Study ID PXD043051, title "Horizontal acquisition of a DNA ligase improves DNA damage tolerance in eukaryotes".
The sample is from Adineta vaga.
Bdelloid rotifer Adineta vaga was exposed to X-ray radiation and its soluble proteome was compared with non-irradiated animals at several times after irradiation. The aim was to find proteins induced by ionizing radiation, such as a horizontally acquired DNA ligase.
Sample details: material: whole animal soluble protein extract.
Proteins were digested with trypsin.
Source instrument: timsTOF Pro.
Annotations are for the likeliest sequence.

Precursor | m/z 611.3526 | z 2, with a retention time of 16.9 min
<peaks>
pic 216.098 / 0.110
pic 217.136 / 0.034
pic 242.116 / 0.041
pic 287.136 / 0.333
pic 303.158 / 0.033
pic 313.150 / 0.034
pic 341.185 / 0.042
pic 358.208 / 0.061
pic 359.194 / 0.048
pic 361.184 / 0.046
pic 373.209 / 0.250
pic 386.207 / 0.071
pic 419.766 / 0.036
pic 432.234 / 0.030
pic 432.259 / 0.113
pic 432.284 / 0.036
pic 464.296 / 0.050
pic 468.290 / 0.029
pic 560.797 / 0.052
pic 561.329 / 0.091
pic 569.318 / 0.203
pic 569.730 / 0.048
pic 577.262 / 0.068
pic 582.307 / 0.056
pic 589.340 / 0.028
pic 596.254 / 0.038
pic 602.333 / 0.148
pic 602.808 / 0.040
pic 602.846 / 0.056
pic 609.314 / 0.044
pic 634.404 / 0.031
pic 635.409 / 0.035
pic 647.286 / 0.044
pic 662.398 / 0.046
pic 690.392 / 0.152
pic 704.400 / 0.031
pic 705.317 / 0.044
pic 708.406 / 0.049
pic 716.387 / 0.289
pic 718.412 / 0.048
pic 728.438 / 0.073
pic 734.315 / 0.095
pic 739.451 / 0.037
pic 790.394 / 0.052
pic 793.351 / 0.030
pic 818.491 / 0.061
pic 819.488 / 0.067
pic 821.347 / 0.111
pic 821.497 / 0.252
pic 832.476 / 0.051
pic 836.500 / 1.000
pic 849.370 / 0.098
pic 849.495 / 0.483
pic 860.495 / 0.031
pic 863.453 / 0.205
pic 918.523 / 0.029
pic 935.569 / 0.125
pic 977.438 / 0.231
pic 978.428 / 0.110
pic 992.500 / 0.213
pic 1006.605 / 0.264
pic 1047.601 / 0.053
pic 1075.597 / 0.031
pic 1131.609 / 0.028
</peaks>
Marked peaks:
ion	m/z
b2	216.098
b3	287.136
a4	358.208
y3	373.209
b4	386.207
int. PRPI	464.296
y8(2+)	468.290
parent-17(2+)	602.846
int. PRPIPE	690.392
y6	739.451
y7-18	818.491
a8	821.497
b8-17	832.476
y7	836.500
b8	849.495
y8	935.569
y9	1006.605
a10	1047.601
b10	1075.597
ID: TNAVPRPIPEK [0.99]
PTMs: none
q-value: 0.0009
Observed mass: 1220.691 Da
Order not shown by the fragments: T1-N2, R6-I8, P9-E10